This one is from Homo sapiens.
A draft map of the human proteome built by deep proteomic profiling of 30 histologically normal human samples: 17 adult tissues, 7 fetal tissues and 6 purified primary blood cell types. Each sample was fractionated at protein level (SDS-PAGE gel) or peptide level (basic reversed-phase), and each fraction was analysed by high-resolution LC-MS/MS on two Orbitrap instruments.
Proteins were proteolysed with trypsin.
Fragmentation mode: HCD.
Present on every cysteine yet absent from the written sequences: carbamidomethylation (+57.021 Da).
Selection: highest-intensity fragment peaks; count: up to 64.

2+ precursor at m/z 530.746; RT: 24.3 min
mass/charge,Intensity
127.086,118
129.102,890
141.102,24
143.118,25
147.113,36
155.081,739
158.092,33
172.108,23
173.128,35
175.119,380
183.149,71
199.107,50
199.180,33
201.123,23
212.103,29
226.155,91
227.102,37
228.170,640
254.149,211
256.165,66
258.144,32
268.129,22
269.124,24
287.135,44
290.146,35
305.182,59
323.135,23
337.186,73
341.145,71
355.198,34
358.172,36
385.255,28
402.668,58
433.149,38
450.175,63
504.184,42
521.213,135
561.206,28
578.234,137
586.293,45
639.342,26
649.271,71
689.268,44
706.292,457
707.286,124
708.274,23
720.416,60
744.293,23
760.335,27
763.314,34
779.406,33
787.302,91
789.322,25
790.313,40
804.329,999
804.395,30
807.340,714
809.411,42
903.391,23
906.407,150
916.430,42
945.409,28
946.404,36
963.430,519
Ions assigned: 175.119 is y1+ +R | 290.146 is y2+ +D | 450.175 is y3+ +C | 521.213 is y4+ +A | 649.271 is y5+ +Q | 706.292 is y6+ +G | 807.340 is y7+ +T | 906.407 is y8+ +V | 963.430 is y9+ +G | 155.081 is b2+ +PG | 254.149 is b3+ +V | 355.198 is b4+ +T | 158.092 is y1-NH3+ | 433.149 is y3-NH3+ | 504.184 is y4-NH3+ | 689.268 is y6-NH3+ | 789.322 is y7-H2O+ | 790.313 is y7-NH3+ | 946.404 is y9-NH3+ | 337.186 is b4-H2O+ | 127.086 is a2+ | 226.155 is a3+ | 173.128 is internal VT-CO | 201.123 is internal VT | 258.144 is internal GVT | 269.124 is internal TGQ-H2O | 287.135 is internal TGQ | 358.172 is internal TGQA
Assignment: PGVTGQACDR 0.99
Calculated monoisotopic mass: 1059.4767 Da; Share of listed intensity explained: 51%; From protein: Laminin subunit gamma-3 (LAMC3, Q9Y6N6); Position in protein: 940-949; Organism: Homo sapiens; Observed mass: 1059.477 Da; Order not shown by the fragments: none